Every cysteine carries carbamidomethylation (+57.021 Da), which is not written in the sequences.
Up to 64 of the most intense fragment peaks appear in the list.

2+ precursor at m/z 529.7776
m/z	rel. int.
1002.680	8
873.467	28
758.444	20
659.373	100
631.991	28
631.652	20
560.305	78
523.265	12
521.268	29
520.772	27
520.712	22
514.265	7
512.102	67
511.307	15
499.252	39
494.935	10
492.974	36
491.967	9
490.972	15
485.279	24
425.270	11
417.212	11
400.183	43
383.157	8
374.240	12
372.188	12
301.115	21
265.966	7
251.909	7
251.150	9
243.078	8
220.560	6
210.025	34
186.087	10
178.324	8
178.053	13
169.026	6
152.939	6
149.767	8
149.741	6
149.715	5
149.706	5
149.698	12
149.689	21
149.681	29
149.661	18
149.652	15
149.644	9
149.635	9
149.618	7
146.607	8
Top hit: ANDVVGEQVK, probability 99%
Calculated monoisotopic mass: 1057.5404 Da; Mass error: +0.2 ppm; Matched intensity: 43%; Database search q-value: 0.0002; Order not shown by the fragments: A1-N2, G6-E7, Q8-K10
What each peak is: 186.09 (b(2)); 301.12 (b(3)); 372.19 (a(4)); 374.24 (y(3)); 383.16 (b(4)-NH3); 400.18 (b(4)); 499.25 (b(5)); 520.77 (precursor-H2O++); 521.27 (precursor-NH3++); 560.31 (y(5)); 659.37 (y(6)); 758.44 (y(7)); 873.47 (y(8))

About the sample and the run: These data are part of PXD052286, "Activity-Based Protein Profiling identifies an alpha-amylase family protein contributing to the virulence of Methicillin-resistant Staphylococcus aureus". Organism: Staphylococcus aureus. Sample conditions: strain: USA300 JE2; material: cells; medium: tryptic soy agar with 100 mM MgCl2; time: 24 h growth; extract: streptavidin enrichment of probe-labelled proteins. The enzyme used for digestion was trypsin. MS2 spectra: CID, acquired on LTQ Orbitrap.